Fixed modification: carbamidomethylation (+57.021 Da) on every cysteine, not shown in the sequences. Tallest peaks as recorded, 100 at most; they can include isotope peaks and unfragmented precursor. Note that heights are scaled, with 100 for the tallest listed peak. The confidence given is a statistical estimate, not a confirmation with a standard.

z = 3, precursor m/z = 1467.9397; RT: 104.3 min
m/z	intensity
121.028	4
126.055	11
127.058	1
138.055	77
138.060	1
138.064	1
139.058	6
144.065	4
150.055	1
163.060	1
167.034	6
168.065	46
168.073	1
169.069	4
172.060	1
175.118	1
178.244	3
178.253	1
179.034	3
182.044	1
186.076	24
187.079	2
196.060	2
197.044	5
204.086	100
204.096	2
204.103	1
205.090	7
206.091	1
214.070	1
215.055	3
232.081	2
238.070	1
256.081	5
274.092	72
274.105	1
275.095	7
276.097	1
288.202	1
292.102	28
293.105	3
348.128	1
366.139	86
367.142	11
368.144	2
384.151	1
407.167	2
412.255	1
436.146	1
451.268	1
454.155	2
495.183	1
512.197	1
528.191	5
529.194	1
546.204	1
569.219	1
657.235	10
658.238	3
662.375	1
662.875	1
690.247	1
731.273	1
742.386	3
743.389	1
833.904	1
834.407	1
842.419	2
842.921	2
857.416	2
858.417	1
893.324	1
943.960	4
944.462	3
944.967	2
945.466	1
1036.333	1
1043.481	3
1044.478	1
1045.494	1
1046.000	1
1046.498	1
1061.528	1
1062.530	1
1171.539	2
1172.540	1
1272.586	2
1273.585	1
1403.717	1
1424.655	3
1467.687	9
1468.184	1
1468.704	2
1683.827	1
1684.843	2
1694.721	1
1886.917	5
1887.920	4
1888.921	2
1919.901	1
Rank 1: LAN(HexNAc5Hex6Fuc1NeuAc2)LTQGEDQYYLR with an M+2 precursor [fairly high]
Calculated monoisotopic mass: 4398.7890 Da
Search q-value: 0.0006
Protein match: Clusterin (CLU, P10909)
Protein positions: 372-385
Protein's organism: Homo sapiens
Order taken from the database: L1-L4, G7-E8, Q10-Y12
Annotated peaks: 204.086 [HexNAc oxonium] | 366.139 [HexHexNAc oxonium] | 138.055 [HexNAc fragment oxonium] | 274.092 [NeuAc-H2O oxonium] | 168.065 [HexNAc-2H2O oxonium] | 292.102 [NeuAc oxonium] | 186.076 [HexNAc-H2O oxonium] | 367.142 [HexHexNAc oxonium M+1] | 657.235 [HexHexNAcNeuAc oxonium] | 205.090 [HexNAc oxonium M+1] | 275.095 [NeuAc-H2O oxonium M+1] | 139.058 [HexNAc fragment oxonium M+1] | 528.191 [Hex2HexNAc oxonium] | 1886.917 [Y1] | 144.065 [HexNAc fragment oxonium] | 943.960 [Y1++] | 1887.920 [Y1 M+1] | 169.069 [HexNAc-2H2O oxonium M+1] | 742.386 [y5] | 1043.481 [y8] | 293.105 [NeuAc oxonium M+1] | 944.462 [Y1++ M+1] | 658.238 [HexHexNAcNeuAc oxonium M+1] | 1888.921 [Y1 M+2] | 944.967 [Y1++ M+2] | 857.416 [y6] | 1171.539 [y9] | 842.921 [Y0++ M+1] | 842.419 [Y0++] | 1272.586 [y10] | 368.144 [HexHexNAc oxonium M+2] | 187.079 [HexNAc-H2O oxonium M+1] | 1273.585 [y10 M+1] | 512.197 [HexHexNAcFuc oxonium] | 288.202 [y2] | 1045.494 [Y2++] | 1044.478 [y8 M+1] | 1046.000 [Y2++ M+1] | 175.118 [y1] | 743.389 [y5 M+1] | 206.091 [HexNAc oxonium M+2] | 529.194 [Hex2HexNAc oxonium M+1] | 1172.540 [y9 M+1] | 276.097 [NeuAc-H2O oxonium M+2] | 858.417 [y6 M+1] | 1046.498 [Y2++ M+2] | 945.466 [Y1++ M+3]

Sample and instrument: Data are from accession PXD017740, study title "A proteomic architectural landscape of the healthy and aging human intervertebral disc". Organism(s): Homo sapiens. Conditions of this sample: material: intervertebral disc; extract: 4M guanidine hydrochloride extract, tryptic peptides; fraction: high pH reversed-phase fraction 2. Protein cleavage by trypsin. Which instrument and fragmentation? Orbitrap Fusion Lumos and HCD.